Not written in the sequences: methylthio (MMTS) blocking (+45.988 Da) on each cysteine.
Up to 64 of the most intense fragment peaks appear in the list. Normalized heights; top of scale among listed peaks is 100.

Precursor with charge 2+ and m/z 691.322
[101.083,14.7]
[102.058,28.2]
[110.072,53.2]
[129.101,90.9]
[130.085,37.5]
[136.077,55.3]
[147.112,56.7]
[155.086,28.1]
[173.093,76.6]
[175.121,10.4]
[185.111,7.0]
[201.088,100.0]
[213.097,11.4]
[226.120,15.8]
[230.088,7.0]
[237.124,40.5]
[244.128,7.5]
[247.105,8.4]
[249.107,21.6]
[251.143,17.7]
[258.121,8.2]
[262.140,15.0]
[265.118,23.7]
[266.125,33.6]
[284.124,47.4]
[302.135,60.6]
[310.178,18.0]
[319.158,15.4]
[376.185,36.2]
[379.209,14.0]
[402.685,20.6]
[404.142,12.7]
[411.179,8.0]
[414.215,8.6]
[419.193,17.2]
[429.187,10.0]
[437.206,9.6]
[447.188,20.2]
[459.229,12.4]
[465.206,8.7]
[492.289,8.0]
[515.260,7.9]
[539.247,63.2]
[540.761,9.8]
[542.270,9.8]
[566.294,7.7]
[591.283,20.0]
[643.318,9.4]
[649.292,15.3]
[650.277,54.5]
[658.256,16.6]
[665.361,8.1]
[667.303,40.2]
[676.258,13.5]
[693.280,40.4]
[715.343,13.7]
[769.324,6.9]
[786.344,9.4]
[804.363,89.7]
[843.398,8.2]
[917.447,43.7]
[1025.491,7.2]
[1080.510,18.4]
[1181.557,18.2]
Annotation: {"imm. H": 110.072, "y1-H2O": 129.101, "y1-NH3": 130.085, "imm. Y": 136.077, "y1": 147.112, "a2": 173.093, "b2": 201.088, "internal TY-CO": 237.124, "y2-H2O": 244.128, "y2": 262.140, "internal TY": 265.118, "internal HQ": 266.125, "b3-H2O": 284.124, "b3": 302.135, "y3": 319.158, "y4": 376.185, "internal LHQ": 379.209, "y7²⁺": 402.685, "internal YLH": 414.215, "internal HQY": 429.187, "b4-H2O": 447.188, "y8²⁺": 459.229, "internal TYLH": 515.260, "y5": 539.247, "y9²⁺": 540.761, "internal YLHQ": 542.270, "y10²⁺": 591.283, "y6-H2O": 649.292, "y6-NH3": 650.277, "y6": 667.303, "b6": 715.343, "y7-H2O": 786.344, "y7": 804.363, "b7": 843.398, "y8": 917.447, "y9": 1080.510, "y10": 1181.557}
Sequences that fit:
- AETYLHQYGGDK (very high, 99%)
PTMs: none
Chemical formula: C61H88N16O21
Theoretical neutral mass: 1380.6310 Da
Measured neutral mass: 1380.629 Da

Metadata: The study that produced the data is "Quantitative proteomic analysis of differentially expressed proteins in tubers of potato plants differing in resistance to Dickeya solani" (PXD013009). The material is from Solanum tuberosum. Experimental condition: material: tuber tissue. Digestion of the proteins employed trypsin. The experiment used Q Exactive as its mass spectrometer.